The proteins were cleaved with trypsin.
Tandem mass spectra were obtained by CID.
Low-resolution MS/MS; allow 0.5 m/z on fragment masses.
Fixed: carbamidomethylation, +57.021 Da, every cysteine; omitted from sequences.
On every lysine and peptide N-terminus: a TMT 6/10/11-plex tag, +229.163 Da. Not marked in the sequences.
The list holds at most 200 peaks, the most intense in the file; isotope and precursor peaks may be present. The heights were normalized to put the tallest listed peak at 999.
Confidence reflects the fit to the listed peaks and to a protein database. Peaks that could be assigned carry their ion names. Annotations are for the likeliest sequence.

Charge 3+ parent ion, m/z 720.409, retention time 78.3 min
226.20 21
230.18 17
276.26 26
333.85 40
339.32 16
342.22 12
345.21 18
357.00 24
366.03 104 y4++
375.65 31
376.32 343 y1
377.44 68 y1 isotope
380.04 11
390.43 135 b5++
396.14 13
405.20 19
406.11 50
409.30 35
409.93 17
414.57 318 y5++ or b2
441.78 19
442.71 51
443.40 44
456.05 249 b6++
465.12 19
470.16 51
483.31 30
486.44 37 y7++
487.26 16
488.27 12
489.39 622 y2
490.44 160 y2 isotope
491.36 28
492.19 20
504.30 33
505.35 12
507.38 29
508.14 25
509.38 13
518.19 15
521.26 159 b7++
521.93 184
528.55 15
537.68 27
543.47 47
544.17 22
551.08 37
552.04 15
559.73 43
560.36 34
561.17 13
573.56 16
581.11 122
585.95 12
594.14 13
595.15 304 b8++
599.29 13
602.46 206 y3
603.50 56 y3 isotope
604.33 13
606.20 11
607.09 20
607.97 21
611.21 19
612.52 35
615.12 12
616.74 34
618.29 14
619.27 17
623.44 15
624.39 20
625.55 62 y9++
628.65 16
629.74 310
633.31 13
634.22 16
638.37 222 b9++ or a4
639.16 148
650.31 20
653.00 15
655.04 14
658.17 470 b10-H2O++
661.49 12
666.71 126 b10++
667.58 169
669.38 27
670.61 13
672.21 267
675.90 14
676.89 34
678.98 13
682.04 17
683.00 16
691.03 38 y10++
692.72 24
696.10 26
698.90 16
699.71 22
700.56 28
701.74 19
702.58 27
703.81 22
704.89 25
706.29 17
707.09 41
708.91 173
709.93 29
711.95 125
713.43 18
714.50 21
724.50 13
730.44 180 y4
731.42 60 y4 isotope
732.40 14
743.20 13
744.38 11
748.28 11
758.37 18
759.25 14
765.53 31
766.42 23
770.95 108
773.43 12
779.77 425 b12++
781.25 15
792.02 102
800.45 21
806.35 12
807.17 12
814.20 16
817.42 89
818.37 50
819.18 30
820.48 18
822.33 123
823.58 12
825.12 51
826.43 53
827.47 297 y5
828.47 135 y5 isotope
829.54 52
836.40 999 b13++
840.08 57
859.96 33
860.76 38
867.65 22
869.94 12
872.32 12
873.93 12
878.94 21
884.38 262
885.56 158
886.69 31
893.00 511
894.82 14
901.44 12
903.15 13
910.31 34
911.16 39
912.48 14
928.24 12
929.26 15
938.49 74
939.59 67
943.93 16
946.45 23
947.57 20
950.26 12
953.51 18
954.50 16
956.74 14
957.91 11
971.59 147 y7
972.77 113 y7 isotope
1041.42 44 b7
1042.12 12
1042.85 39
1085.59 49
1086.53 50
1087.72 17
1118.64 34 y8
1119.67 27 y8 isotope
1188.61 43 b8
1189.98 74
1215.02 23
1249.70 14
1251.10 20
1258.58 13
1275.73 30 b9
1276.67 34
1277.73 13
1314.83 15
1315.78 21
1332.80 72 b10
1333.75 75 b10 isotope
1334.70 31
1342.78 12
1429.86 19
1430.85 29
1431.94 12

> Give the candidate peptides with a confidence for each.
1. AIHDLMMFSGPQILK, probability 99%

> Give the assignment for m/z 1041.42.
m/z 1041.42 represents b7, namely the first 7 residues (AIHDLMM), charge 1+.

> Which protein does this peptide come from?
Multidrug resistance-associated protein 1 (ABCC1, P33527), residues 333 to 347.

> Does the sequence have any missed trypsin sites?
None.